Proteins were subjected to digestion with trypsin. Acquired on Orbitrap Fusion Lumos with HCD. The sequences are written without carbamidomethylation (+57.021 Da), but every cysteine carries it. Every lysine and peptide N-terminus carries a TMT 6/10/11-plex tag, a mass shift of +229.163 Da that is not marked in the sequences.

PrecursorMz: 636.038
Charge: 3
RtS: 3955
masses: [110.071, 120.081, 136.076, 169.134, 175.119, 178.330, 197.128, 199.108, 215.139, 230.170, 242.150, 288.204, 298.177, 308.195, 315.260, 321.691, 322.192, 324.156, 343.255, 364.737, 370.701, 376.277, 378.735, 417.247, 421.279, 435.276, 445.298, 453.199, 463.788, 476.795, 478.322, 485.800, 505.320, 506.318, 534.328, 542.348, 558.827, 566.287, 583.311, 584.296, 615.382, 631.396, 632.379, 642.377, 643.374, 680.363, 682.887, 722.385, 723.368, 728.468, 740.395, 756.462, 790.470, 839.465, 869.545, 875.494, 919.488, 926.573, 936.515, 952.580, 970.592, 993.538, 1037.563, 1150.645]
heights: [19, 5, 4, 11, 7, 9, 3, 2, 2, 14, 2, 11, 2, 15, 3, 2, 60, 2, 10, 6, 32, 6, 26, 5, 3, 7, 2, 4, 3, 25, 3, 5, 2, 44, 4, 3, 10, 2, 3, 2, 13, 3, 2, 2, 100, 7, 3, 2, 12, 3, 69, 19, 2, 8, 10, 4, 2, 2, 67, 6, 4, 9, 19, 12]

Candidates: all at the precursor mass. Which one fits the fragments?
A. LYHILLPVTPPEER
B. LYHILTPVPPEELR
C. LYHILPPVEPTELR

B fits best. Matches (b and y ions) = 12 for A, 20 for B and 14 for C.

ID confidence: 99%
Marked peaks: b3 643.374, y6 740.395, y8 936.515, b3++ 322.192, b2 506.318, y6++ 370.701, b4++ 378.735, b6-H2O++ 476.795, b4 756.462, y9 1037.563, immonium H 110.071, intact tag 230.170, a3 615.382, y10 1150.645, y6-NH3 723.368, PV-CO internal 169.134, y2 288.204, b1 343.255, b5 869.545, y7 839.465, y1 175.119, b5++ 435.276, b6-H2O 952.580, y3 417.247, b6++ 485.800, b6 970.592, PPEE internal 453.199, b7++ 534.328, immonium Y 136.076, PV internal 197.128, a4 728.468, a2 478.322, a1 315.260, TPV internal 298.177, PPEEL internal 566.287, TP internal 199.108, y6-H2O 722.385, LT internal 215.139, PPE internal 324.156, y8-NH3 919.488